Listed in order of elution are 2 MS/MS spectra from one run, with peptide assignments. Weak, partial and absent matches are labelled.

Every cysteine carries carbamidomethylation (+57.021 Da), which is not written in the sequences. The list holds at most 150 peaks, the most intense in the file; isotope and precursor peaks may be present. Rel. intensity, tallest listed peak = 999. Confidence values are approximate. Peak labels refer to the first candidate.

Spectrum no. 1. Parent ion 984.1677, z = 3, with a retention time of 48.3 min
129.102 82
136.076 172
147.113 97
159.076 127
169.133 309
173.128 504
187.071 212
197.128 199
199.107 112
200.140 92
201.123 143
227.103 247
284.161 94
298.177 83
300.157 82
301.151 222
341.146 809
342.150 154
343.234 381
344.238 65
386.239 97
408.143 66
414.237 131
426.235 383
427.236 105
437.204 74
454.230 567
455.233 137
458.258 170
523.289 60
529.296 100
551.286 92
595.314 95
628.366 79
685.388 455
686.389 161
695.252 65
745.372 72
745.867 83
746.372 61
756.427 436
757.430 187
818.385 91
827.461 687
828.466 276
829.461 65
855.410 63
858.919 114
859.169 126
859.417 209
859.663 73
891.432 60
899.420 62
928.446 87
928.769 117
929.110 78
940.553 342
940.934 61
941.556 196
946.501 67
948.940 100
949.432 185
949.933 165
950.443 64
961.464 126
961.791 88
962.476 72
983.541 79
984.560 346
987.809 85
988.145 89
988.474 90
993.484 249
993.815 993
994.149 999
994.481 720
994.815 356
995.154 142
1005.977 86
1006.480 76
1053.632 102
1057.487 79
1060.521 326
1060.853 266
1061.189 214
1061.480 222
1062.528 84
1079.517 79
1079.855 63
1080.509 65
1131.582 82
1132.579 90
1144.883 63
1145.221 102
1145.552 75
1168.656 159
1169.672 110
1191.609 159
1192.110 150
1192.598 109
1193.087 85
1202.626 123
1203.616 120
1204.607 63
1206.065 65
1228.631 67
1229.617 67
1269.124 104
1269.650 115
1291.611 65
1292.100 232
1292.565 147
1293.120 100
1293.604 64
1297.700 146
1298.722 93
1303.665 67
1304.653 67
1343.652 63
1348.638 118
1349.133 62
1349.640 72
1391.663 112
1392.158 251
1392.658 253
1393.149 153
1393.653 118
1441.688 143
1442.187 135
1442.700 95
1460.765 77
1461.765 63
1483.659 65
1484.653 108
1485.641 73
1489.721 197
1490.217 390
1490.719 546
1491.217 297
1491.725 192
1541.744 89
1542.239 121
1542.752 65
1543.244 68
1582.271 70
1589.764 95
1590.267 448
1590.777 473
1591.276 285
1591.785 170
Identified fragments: 147.113 y1; 343.234 y3; 458.258 y4; 529.296 y5; 628.366 y6; 685.388 y7; 756.427 y8; 827.461 y9; 940.553 y10; 1053.632 y11; 1168.656 y12; 1297.700 y13; 1460.765 y14; 301.151 b3; 414.237 b4; 946.501 b10; 1131.582 b12; 1202.626 b13; 1303.665 b14; 745.372 b16++; 891.432 b18++; 948.940 b19++; 129.102 y1-H2O; 993.484 y20-H2O++; 818.385 b17-NH3++; 386.239 a4; 408.143 YED internal; 136.076 immonium Y; 344.238 y3 13C; 686.389 y7 13C; 745.867 b16++ 13C; 746.372 b16++ 13C2; 757.430 y8 13C; 828.466 y9 13C; 941.556 y10 13C; 1132.579 b12 13C; 1461.765 y14 13C
Best candidate: VSNLPAGHGLNAATGEYEDLLAAGVADPVK at M+1
Match confidence: 75%
Lower-ranked matches: VSNLPAGHGLN[+0.9840]AATGEYEDLLAAGVADPVK 10%
A deamidated peptide is hard to tell from a heavier isotope of the unmodified one.

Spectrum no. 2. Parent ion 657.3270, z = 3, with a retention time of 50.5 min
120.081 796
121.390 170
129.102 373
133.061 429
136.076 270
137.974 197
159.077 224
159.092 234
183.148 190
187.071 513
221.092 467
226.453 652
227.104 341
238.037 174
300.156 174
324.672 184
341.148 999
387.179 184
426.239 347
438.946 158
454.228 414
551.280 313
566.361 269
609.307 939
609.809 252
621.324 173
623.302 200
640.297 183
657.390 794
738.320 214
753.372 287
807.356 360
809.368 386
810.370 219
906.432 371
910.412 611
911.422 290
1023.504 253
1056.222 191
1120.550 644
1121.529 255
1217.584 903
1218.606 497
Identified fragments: 623.302 y5; 738.320 y6; 809.368 y7; 910.412 y8; 1023.504 y9; 1120.550 y10; 1217.584 y11; 609.307 y11++; 187.071 b2; 300.156 b3; 640.297 b6; 753.372 b7; 129.102 y1-H2O; 387.179 y3-H2O; 159.077 a2; 227.104 PE internal; 341.148 PEN internal; 454.228 IPEN internal; 551.280 PENLP internal; 120.081 immonium F; 609.809 y11++ 13C; 810.370 y7 13C; 911.422 y8 13C
Best candidate: DAIPENLPPLTADFAE[+14.0157]DK
Match confidence: 45%
Lower-ranked matches: DAIPENLPPLTADFAED[+14.0157]K 45%
These differ only in where the modification sits.

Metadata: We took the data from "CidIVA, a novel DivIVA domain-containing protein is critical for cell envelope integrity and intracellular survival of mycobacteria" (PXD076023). Experimental condition: organism: Mycobacterium smegmatis; material: cell lysate immunoprecipitate; treatment: anti-FLAG pull-down; time: 12 h growth. Proteolytic enzyme: trypsin. Peptides were fragmented with HCD and the spectra were recorded on orbitrap.